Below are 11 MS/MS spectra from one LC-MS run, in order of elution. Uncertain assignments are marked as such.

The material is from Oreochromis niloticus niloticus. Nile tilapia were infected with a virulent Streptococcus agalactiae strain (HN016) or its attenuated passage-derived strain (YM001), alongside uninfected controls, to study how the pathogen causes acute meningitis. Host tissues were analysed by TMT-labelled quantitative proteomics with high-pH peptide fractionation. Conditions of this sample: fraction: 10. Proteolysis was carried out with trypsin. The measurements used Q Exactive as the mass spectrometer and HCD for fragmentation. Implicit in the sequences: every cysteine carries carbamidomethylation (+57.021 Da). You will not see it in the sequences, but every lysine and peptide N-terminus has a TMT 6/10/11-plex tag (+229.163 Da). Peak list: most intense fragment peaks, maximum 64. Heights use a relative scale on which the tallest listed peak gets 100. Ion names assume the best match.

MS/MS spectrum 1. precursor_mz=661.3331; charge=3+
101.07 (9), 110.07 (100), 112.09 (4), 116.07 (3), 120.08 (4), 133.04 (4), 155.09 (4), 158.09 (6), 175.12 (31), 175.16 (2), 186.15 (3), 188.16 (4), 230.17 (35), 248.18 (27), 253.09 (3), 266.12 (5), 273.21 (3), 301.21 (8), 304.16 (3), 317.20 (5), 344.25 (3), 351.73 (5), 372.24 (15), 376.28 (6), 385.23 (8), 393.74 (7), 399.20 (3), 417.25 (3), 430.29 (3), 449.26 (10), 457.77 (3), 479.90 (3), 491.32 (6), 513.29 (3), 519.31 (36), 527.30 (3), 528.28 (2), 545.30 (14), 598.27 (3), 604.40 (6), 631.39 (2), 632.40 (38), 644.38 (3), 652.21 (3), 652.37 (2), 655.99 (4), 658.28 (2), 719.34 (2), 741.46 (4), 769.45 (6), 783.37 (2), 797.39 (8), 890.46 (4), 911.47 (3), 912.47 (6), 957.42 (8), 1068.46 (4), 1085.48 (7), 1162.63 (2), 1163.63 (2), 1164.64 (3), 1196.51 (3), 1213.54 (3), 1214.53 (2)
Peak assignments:
175.12	y1 +R
304.16	y2 +E
417.25	y3 +L
545.30	y4 +Q
797.39	y6 +HD
399.20	y6++
957.42	y7 +C
1085.48	y8 +Q
1213.54	y9 +Q
301.21	b1 +A
372.24	b2 +A
519.31	b3 +F
632.40	b4 +L
769.45	b5 +H
385.23	b5++
449.26	b6++ +Q
513.29	b7++ +Q
783.37	b11++
158.09	y1-NH3
527.30	y4-H2O
528.28	y4-NH3
1068.46	y8-NH3
1196.51	y9-NH3
598.27	y9-H2O++
273.21	a1
344.25	a2
491.32	a3
604.40	a4
741.46	a5
253.09	int HD
266.12	int HQ
101.07	Q immonium
110.07	H immonium
112.09	R-NH3 immonium
120.08	F immonium
133.04	C(cam) immonium
230.17	whole tag
Candidate: AAFLHQQCHDQLER
Match probability: 99%

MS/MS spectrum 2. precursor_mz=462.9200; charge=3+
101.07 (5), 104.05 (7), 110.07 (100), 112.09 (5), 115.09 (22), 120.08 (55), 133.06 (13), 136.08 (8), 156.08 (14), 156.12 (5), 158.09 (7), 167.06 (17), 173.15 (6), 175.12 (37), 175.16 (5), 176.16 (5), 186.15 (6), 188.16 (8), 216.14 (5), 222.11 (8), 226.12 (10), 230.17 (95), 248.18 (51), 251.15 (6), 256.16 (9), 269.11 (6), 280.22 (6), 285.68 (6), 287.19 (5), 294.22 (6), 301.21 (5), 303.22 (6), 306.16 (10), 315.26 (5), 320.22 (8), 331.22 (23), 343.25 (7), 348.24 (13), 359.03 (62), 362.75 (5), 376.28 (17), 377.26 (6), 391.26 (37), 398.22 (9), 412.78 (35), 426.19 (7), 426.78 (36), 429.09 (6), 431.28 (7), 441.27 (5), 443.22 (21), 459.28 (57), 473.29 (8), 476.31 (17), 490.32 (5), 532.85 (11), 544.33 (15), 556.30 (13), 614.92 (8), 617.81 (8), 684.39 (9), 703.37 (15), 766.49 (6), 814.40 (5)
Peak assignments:
175.12	y1 +R
306.16	y2 +M
443.22	y3 +H
222.11	y3++
556.30	y4 +L
703.37	y5 +F
331.22	b1 +T
459.28	b2 +Q
684.39	b4 +PQ
158.09	y1-NH3
426.19	y3-NH3
814.40	y6-NH3
441.27	b2-H2O
303.22	a1
431.28	a2
101.07	Q immonium
104.05	M immonium
110.07	H immonium
112.09	R-NH3 immonium
120.08	F immonium
230.17	whole tag
Candidate: TQPQFLHMR
Match probability: 99%

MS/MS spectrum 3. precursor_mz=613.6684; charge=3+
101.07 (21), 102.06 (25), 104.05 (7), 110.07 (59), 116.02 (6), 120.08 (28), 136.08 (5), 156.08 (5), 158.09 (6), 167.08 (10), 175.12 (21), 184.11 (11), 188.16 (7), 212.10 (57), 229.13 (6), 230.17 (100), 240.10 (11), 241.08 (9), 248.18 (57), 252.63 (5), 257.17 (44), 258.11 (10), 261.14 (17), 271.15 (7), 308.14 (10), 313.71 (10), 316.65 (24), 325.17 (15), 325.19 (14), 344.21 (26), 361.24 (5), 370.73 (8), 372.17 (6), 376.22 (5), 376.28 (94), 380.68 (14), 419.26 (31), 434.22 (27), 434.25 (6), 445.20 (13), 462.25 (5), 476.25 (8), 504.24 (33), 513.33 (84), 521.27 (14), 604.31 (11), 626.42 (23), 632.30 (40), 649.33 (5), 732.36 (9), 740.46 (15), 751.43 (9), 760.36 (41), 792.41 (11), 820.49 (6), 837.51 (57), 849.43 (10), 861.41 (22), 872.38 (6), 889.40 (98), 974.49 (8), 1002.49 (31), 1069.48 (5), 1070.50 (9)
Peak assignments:
376.28	y1 +K
513.33	y2 +H
257.17	y2++
626.42	y3 +L
313.71	y3++
740.46	y4 +N
370.73	y4++
837.51	y5 +P
419.26	y5++
344.21	b1 +N
504.24	b2 +C
632.30	b3 +Q
760.36	b4 +Q
889.40	b5 +E
1002.49	b6 +L
732.36	b10++
820.49	y5-NH3
872.38	b5-NH3
476.25	a2
604.31	a3
861.41	a5
974.49	a6
184.11	int PN-CO
212.10	int PN
240.10	int QE-H2O
258.11	int QE
325.19	int LPN
462.25	int PNLH
101.07	Q immonium
102.06	E immonium
110.07	H immonium
230.17	whole tag
Candidate: NCQQELPNLHK
Match probability: 99%

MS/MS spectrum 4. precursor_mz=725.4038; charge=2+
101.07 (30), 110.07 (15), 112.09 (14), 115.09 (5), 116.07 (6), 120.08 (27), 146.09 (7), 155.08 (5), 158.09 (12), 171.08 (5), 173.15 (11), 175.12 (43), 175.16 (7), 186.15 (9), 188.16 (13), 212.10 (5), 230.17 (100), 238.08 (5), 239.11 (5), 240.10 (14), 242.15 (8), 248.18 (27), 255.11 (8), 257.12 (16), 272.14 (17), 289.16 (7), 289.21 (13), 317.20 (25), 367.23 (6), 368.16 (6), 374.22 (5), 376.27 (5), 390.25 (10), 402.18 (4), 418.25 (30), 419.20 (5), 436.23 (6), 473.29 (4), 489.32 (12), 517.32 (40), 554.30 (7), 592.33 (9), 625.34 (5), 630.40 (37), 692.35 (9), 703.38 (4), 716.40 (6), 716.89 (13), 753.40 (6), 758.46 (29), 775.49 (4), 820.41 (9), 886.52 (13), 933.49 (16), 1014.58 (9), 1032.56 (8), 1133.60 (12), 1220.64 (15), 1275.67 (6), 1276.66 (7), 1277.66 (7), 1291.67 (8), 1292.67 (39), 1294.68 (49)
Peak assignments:
175.12	y1 +R
289.16	y2 +N
436.23	y3 +F
692.35	y5 +QQ
820.41	y6 +Q
933.49	y7 +L
1032.56	y8 +V
1133.60	y9 +T
317.20	b1 +S
418.25	b2 +T
517.32	b3 +V
630.40	b4 +L
758.46	b5 +Q
886.52	b6 +Q
1014.58	b7 +Q
158.09	y1-NH3
272.14	y2-NH3
419.20	y3-NH3
289.21	a1
390.25	a2
489.32	a3
716.40	precursor-H2O++
716.89	precursor-NH3++
242.15	int LQ
257.12	int QQ
101.07	Q immonium
112.09	R-NH3 immonium
120.08	F immonium
230.17	whole tag
Candidate: STVLQQQFNR
Match probability: 99%

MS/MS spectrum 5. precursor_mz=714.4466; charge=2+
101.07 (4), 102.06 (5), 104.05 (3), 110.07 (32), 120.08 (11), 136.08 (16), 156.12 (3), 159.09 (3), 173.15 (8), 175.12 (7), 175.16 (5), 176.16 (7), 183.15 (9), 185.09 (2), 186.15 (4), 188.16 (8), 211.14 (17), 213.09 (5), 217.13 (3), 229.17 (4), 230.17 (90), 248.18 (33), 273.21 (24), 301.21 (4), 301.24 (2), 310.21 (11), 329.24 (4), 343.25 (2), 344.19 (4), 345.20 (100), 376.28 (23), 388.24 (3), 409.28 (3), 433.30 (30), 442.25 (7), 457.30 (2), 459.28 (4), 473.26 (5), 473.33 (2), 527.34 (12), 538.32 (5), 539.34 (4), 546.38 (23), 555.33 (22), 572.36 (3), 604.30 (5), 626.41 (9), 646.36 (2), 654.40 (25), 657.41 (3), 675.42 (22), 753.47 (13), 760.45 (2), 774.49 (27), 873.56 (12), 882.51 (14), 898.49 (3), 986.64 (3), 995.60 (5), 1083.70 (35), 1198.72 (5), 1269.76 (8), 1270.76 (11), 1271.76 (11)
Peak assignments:
376.28	y1 +K
433.30	y2 +G
546.38	y3 +L
675.42	y4 +E
774.49	y5 +V
873.56	y6 +V
986.64	y7 +L
1083.70	y8 +P
345.20	b1 +D
442.25	b2 +P
555.33	b3 +L
654.40	b4 +V
753.47	b5 +V
882.51	b6 +E
995.60	b7 +L
657.41	y4-H2O
527.34	a3
626.41	a4
183.15	int PL-CO
211.14	int PL
310.21	int PLV
409.28	int PLVV
538.32	int PLVVE
102.06	E immonium
230.17	whole tag
Candidate: DPLVVELGK
Match probability: 99%

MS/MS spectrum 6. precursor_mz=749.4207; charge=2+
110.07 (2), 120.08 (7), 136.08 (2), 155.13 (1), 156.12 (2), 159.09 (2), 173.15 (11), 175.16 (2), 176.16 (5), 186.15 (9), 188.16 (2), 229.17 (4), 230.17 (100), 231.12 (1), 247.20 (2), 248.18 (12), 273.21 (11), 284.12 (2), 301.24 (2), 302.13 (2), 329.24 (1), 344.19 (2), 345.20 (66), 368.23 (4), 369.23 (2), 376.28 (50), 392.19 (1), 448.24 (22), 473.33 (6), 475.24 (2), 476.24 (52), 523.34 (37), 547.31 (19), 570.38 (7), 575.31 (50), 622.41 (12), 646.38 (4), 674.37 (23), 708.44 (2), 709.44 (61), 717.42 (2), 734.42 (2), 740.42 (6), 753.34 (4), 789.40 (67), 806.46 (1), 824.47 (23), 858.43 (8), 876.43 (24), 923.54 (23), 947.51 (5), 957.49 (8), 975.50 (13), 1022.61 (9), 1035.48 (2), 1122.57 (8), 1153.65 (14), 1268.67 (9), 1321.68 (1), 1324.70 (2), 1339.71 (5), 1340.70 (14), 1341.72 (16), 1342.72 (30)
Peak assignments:
376.28	y1 +K
523.34	y2 +F
622.41	y3 +V
709.44	y4 +S
824.47	y5 +D
923.54	y6 +V
1022.61	y7 +V
1153.65	y8 +M
345.20	b1 +D
476.24	b2 +M
575.31	b3 +V
674.37	b4 +V
789.40	b5 +D
876.43	b6 +S
975.50	b7 +V
1122.57	b8 +F
806.46	y5-H2O
858.43	b6-H2O
957.49	b7-H2O
448.24	a2
547.31	a3
646.38	a4
947.51	a7
740.42	precursor-H2O++
231.12	int MV
284.12	int VDS-H2O
302.13	int VDS
120.08	F immonium
230.17	whole tag
Candidate: DMVVDSVFK
Match probability: 99%

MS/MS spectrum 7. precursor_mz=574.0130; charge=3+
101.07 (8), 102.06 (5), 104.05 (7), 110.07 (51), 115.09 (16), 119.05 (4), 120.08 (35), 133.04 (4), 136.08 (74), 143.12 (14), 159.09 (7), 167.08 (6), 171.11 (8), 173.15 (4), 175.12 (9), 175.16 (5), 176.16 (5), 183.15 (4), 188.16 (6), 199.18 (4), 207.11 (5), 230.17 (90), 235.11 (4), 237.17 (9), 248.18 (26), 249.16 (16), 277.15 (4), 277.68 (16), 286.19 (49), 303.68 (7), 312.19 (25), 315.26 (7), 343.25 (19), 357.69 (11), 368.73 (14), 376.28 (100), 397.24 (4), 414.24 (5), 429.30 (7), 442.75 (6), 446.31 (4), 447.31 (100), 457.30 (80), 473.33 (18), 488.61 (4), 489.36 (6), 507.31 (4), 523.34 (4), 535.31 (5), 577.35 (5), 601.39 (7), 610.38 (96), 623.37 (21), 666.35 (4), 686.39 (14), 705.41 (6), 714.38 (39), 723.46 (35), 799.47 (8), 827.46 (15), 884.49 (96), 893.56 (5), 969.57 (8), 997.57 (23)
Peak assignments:
376.28	y1 +K
447.31	y2 +A
610.38	y3 +Y
723.46	y4 +L
893.56	y6 +GI
343.25	b1 +L
457.30	b2 +N
714.38	b4 +PC
827.46	b5 +L
884.49	b6 +G
997.57	b7 +I
315.26	a1
429.30	a2
686.39	a4
799.47	a5
969.57	a7
143.12	int LG-CO
171.11	int LG
207.11	int YA-CO
235.11	int YA
249.16	int LY-CO
277.15	int LY
133.04	C(cam) immonium
136.08	Y immonium
230.17	whole tag
Candidate: LNPCLGILYAK
Match probability: 99%

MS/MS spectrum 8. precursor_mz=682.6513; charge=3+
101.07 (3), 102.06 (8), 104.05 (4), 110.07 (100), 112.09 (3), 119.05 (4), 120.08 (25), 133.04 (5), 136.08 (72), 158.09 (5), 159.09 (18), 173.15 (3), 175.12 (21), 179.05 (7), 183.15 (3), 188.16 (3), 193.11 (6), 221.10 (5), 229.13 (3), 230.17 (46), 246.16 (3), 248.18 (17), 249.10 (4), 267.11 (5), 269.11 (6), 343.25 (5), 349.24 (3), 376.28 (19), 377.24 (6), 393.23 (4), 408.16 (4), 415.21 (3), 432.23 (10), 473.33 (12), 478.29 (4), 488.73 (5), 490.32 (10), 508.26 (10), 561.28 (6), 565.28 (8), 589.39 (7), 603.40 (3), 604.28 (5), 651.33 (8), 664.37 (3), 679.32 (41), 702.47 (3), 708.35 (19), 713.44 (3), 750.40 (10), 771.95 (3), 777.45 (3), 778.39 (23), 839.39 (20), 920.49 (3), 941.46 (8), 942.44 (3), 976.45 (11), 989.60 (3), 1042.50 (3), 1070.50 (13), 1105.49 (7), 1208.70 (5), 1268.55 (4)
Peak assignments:
175.12	y1 +R
246.16	y2 +A
432.23	y3 +W
561.28	y4 +E
708.35	y5 +F
839.39	y6 +M
976.45	y7 +H
488.73	y7++
1105.49	y8 +E
1268.55	y9 +Y
393.23	b1 +Y
508.26	b2 +D
565.28	b3 +G
679.32	b4 +N
778.39	b5 +V
941.46	b6 +Y
1070.50	b7 +E
604.28	b8++ +H
158.09	y1-NH3
229.13	y2-NH3
415.21	y3-NH3
651.33	a4
750.40	a5
1042.50	a7
249.10	int EH-H2O
267.11	int EH
269.11	int HM
408.16	int MFE
102.06	E immonium
104.05	M immonium
110.07	H immonium
112.09	R-NH3 immonium
120.08	F immonium
136.08	Y immonium
159.09	W immonium
230.17	whole tag
Candidate: YDGNVYEHMFEWAR
Match probability: 99%

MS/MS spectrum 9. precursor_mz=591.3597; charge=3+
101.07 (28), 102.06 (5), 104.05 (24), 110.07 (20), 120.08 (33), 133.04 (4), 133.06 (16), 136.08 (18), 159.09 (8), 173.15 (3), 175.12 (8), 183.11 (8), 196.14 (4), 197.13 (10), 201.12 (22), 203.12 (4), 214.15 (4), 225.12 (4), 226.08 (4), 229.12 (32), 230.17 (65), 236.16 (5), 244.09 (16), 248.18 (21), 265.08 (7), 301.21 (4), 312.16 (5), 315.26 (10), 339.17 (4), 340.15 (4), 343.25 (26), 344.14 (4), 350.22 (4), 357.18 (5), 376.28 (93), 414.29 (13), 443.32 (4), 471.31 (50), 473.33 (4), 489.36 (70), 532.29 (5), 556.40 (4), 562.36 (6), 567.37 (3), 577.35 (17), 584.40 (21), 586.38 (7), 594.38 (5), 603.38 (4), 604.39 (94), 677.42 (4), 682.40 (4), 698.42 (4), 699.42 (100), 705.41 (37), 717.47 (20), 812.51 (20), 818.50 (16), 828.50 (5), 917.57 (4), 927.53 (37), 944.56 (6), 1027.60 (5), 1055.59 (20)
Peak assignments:
376.28	y1 +K
489.36	y2 +L
604.39	y3 +D
717.47	y4 +I
343.25	b1 +L
471.31	b2 +Q
584.40	b3 +L
699.42	b4 +D
812.51	b5 +L
927.53	b6 +D
1055.59	b7 +Q
586.38	y3-H2O
828.50	y5-NH3
567.37	b3-NH3
682.40	b4-NH3
315.26	a1
443.32	a2
556.40	a3
1027.60	a7
201.12	int LD-CO
229.12	int LD
244.09	int DQ
344.14	int DLD
357.18	int QLD
101.07	Q immonium
230.17	whole tag
Candidate: LQLDLDQIDLK
Match probability: 99%

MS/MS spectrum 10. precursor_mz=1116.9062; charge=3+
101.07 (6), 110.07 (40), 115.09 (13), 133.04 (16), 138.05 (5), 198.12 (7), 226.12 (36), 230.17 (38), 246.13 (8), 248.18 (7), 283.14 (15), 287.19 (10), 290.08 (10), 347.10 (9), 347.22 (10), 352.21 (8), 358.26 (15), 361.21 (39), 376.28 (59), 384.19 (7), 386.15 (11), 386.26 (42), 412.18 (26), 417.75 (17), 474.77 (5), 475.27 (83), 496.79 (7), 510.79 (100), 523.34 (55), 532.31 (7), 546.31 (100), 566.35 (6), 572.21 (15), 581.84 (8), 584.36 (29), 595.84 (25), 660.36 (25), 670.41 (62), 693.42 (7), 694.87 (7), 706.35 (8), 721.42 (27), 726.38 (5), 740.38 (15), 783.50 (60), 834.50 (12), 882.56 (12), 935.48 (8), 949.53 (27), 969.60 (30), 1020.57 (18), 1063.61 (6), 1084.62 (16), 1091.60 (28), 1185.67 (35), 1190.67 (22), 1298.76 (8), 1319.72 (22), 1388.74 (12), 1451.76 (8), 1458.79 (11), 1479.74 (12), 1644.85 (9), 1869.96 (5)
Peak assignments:
376.28	y1 +K
523.34	y2 +F
670.41	y3 +F
783.50	y4 +L
882.56	y5 +V
969.60	y6 +S
1084.62	y7 +D
1185.67	y8 +T
1298.76	y9 +I
1458.79	y10 +C
1644.85	y12 +GE
1869.96	y14 +PQ
935.48	y14++
287.19	b1 +G
386.26	b2 +V
584.36	b4 +PT
721.42	b5 +H
361.21	b5++
834.50	b6 +L
417.75	b6++
949.53	b7 +D
475.27	b7++
1020.57	b8 +A
510.79	b8++
1091.60	b9 +A
546.31	b9++
1190.67	b10 +V
595.84	b10++
1319.72	b11 +E
660.36	b11++
1479.74	b12 +C
740.38	b12++
566.35	b4-H2O
352.21	b5-H2O++
358.26	a2
693.42	a5
1063.61	a9
1451.76	a12
198.12	int PQ-CO
226.12	int PQ
283.14	int PQG
290.08	int EC
347.10	int GEC
386.15	int CPQ
412.18	int PQGE
572.21	int PQGEC
101.07	Q immonium
110.07	H immonium
133.04	C(cam) immonium
230.17	whole tag
Candidate: GVPTHLDAAVECPQGECITDSVLFFK
Match probability: 99%

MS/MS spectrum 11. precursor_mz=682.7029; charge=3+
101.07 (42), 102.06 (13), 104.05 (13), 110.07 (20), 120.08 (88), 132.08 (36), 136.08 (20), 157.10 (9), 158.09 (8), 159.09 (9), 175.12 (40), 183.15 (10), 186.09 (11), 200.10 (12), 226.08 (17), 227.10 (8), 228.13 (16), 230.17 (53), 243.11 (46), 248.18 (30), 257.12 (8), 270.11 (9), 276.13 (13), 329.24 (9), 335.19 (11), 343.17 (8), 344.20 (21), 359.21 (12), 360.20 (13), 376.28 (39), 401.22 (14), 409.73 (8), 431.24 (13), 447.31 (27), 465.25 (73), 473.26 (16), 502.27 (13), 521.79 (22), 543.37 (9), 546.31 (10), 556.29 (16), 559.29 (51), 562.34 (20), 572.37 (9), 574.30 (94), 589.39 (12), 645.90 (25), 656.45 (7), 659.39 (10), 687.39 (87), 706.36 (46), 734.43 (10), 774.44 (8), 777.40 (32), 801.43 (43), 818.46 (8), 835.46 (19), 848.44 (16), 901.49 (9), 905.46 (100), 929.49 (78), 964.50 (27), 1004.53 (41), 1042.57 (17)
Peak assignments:
175.12	y1 +R
360.20	y3 +GQ
431.24	y4 +A
502.27	y5 +A
559.29	y6 +G
706.36	y7 +F
777.40	y8 +A
848.44	y9 +A
905.46	y10 +G
1004.53	y11 +V
359.21	b1 +E
473.26	b2 +N
574.30	b3 +T
687.39	b4 +I
801.43	b5 +N
929.49	b6 +Q
1042.57	b7 +L
158.09	y1-NH3
343.17	y3-NH3
556.29	b3-H2O
546.31	a3
659.39	a4
901.49	a6
157.10	int VG
186.09	int GQ
200.10	int GAA
228.13	int IN
243.11	int NQ
257.12	int AGQ
276.13	int AFG
101.07	Q immonium
102.06	E immonium
120.08	F immonium
230.17	whole tag
Candidate: ENTINQLVGAAFGAAGQR
Match probability: 50%
Alternatives: ENTLNQLVGAAFGAAGQR (prob. 50%)